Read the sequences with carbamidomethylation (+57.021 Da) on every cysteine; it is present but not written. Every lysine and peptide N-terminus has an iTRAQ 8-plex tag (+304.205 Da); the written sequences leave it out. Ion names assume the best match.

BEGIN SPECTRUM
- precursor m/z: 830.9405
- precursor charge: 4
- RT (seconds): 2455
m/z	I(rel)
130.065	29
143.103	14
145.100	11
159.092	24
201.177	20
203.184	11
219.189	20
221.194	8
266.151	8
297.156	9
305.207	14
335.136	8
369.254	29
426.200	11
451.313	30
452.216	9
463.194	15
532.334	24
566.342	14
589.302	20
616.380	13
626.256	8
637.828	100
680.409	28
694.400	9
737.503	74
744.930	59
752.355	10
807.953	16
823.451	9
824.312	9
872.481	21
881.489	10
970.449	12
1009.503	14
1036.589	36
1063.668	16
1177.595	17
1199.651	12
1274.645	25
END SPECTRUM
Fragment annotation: {"y1 +K": 451.31, "y2 +D": 566.34, "y3 +Q": 694.40, "y4 +E": 823.45, "y6 +GE": 1009.50, "y8 +PA": 1177.60, "y8^2": 589.30, "y9 +P": 1274.65, "y9^2": 637.83, "b1 +K": 737.50, "b1^2": 369.25, "b5": 1063.67, "b5^2": 532.33, "b7^2 +PA": 616.38, "b8^2 +Q": 680.41, "b9^2 +E": 744.93, "b11^2 +WS": 881.49, "b11-H2O^2": 872.48, "PAQ internal": 297.16, "immonium W": 159.09}
Ranking:
- KPGTAPAQEWSVGEPPAGEEQDK (very high, 99%)
Mods: only the fixed ones
Theoretical neutral mass: 3319.7453 Da
Error: -3.7 ppm
Intensity explained: 66%
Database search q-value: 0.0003

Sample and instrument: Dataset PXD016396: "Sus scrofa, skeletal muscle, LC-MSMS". The biological source of the sample is Sus scrofa domesticus. Sample details: run type: fraction series; strain: Duroc x Landrace x Large White crossbred; material: longissimus dorsi skeletal muscle; multiplexed diets: control (1.31% lysine), lysine deficiency (0.83% lysine), lysine rescue, pooled reference; fraction: 8. Digestion was done with trypsin. The measurements used Orbitrap Fusion as the mass spectrometer and HCD for fragmentation.